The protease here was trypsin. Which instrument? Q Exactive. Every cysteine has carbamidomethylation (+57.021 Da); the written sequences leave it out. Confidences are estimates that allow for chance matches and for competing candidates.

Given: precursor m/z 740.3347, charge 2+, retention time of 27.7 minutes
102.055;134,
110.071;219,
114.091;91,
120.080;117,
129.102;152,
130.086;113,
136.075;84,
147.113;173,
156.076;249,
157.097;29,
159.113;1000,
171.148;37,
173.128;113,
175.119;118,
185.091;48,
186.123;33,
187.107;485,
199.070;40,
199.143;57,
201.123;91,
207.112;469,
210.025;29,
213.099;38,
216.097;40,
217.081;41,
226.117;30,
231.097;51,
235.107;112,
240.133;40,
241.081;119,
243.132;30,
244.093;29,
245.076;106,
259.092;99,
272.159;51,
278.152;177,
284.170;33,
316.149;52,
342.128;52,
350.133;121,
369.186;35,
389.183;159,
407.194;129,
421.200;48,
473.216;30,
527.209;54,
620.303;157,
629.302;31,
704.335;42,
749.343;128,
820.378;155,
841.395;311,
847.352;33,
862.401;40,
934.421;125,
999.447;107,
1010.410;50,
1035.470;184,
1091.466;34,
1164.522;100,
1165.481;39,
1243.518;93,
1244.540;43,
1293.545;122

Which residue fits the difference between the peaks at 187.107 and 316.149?
The interval measures 129.042 and matches glutamate (E), residue mass 129.043.

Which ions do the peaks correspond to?
147.113	y1
278.152	y2
407.194	y3
620.303	y5
749.343	y6
820.378	y7
934.421	y8
1035.470	y9
1164.522	y10
1293.545	y11
187.107	b2
316.149	b3
129.102	y1-H2O
130.086	y1-NH3
389.183	y3-H2O
159.113	a2
216.097	internal TN
231.097	internal ET
241.081	internal EE-H2O
244.093	internal EN
259.092	internal EE
102.055	Imm-E

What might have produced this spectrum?
SVEETNAENVEMK
P(correct): 99%

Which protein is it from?
Ammonium transporter (PANT1444_LOCUS16643, A0A7S0F352), residues 32 to 44.

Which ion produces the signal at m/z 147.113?
The m/z 147.113 peak is y1, meaning the last residue (K), charge 1+.

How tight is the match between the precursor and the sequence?
The m/z calculates to 740.3352, so the error is -0.7 ppm.